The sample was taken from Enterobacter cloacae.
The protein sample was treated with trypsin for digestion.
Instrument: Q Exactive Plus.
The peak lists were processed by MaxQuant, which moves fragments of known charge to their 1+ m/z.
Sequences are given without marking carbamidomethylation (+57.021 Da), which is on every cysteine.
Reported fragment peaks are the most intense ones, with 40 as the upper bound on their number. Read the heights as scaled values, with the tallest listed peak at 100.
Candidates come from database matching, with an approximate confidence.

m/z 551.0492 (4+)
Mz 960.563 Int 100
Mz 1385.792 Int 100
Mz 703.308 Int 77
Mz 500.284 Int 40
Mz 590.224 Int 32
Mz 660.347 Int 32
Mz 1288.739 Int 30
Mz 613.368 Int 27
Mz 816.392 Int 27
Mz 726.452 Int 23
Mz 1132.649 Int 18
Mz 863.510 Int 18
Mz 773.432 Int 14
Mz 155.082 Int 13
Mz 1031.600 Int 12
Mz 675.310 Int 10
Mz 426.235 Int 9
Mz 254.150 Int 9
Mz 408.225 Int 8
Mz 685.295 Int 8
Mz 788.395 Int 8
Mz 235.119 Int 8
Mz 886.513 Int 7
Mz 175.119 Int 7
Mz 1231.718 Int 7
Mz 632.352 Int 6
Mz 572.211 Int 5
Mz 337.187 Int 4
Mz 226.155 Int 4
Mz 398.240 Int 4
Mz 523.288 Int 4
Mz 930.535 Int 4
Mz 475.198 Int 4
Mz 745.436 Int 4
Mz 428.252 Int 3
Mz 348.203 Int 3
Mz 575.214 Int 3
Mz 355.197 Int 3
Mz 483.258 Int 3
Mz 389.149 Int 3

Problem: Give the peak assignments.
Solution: 960.563 y8, 1385.792 y13, 703.308 b6, 500.284 y4, 590.224 b5, 1288.739 y12, 613.368 y5, 816.392 b7, 726.452 y6, 1132.649 y10, 863.510 y7, 155.082 int PG, 1031.600 y9, 675.310 a6, 426.235 int PGVTA, 254.150 int PGV, 685.295 b6-H2O, 788.395 a7, 235.119 int PH, 175.119 y1, 1231.718 y11, 572.211 b5-H2O, 523.288 int PGVTAP, 475.198 b4, 348.203 int PHI, 355.197 int PGVT, 483.258 y4-NH3, 389.149 int CDL

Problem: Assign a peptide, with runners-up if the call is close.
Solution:
1) KGECDLIPGVTAPHIIPVER, probability 0.99

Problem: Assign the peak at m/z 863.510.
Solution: The ion y7 gives the peak at m/z 863.510; it corresponds to the last 7 residues (HIIPVER), charge 1+.

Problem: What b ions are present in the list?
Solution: b4, b5, b6 and b7.

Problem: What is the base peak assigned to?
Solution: The peak at m/z 960.563 belongs to y8, i.e. the last 8 residues (PHIIPVER), charge 1+.

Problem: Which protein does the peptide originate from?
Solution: nitrate reductase (quinone) (narG, A0A0M7FS74), residues 872 to 891 (shared; other genes: 6).